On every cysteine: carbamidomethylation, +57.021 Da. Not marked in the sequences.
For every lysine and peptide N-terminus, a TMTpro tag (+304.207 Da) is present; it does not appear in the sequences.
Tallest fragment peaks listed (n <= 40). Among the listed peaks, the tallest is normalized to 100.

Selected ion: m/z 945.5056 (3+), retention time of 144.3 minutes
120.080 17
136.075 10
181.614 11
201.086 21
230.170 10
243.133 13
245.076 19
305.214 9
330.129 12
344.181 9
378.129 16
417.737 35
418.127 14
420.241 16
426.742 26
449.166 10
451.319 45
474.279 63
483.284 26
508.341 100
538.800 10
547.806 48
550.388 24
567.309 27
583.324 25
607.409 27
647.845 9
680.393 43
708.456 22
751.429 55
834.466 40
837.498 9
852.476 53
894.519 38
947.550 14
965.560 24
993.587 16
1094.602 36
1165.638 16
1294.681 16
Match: DFIATLEAEAFDDVVGETVGK
How sure: 99%
PTMs: only the fixed ones
Error: +2.4 ppm
Explained intensity: 68%
Cleavages seen: 16 of 20
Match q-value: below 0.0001
Species: Homo sapiens
Order not fixed by the main ion series: A10-V14
Fragment ions: immonium F = 120.08, int. EA = 201.09, int. LE = 243.13, tag ion = 305.21, int. EAE = 330.13, int. TLE = 344.18, int. FDD = 378.13, b1 = 420.24, int. AFDD = 449.17, y1 = 451.32, y2 = 508.34, b2 = 567.31, y3 = 607.41, b3 = 680.39, y4 = 708.46, b4 = 751.43, b5-H2O = 834.47, y5 = 837.50, b5 = 852.48, y6 = 894.52, b6-H2O = 947.55, b6 = 965.56, y7 = 993.59, b7 = 1094.60, b8 = 1165.64, b9 = 1294.68

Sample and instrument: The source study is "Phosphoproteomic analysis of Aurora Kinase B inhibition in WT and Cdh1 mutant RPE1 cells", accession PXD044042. In terms of species, the sample is from Homo sapiens. Experimental condition: strain: RPE1; material: cells; tmt mix: wild type and Cdh1 mutant, barasertib and untreated. The digesting enzyme was trypsin. Setup: Orbitrap Eclipse, HCD.